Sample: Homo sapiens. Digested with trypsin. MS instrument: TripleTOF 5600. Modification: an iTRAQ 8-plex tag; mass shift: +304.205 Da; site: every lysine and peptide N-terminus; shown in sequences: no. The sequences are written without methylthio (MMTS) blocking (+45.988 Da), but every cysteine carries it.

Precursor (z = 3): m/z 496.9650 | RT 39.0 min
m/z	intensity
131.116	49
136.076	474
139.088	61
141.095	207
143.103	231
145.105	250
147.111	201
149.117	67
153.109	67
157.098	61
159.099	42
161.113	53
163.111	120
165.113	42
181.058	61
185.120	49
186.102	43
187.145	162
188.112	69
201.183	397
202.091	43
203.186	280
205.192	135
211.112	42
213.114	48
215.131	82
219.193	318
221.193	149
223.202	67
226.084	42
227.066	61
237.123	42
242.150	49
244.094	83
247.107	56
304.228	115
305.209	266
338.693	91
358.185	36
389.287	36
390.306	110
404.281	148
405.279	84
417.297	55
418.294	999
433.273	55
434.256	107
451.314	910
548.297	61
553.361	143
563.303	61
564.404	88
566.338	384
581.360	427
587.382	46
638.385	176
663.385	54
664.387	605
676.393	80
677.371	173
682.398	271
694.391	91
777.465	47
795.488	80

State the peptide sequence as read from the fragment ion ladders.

The precursor has m/z 496.9650 and charge 3+, which gives a neutral mass of 1487.873 Da.

Series: y; read from: C-terminus; start: water plus a proton (19.018):
y1 451.314: +432.296 = K(+304.21)
y2 566.338: +115.024 = D
y3 694.391: +128.053 = Q
From the last y ion to the intact peptide (MH+): 794.49 = residues not identified by this step

Beginning at a proton (1.007), read the b ions from the N-terminus:
b1 418.294: +417.287 = L/I with the terminal +304.21
b2 581.360: +163.066 = Y
b3 682.398: +101.038 = T
b4 795.488: +113.090 = L/I
From the end of the b ladder to the whole peptide (MH+, less water): 675.38 = residues not identified by this step

Answer: the peptide is LYTLQDK, with calculated mass 1487.881 Da. The masses do not tell L from I, so that choice is not read from the ladders.

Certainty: confident
Assignments: [(136.076, "imm. Y"), (242.150, "internal LQ"), (305.209, "tag ion"), (338.693, "y3-H2O(2+)"), (390.306, "a1"), (418.294, "b1"), (451.314, "y1"), (553.361, "a2"), (566.338, "y2"), (581.360, "b2"), (664.387, "b3-H2O"), (676.393, "y3-H2O"), (677.371, "y3-NH3"), (682.398, "b3"), (694.391, "y3"), (777.465, "b4-H2O"), (795.488, "b4")]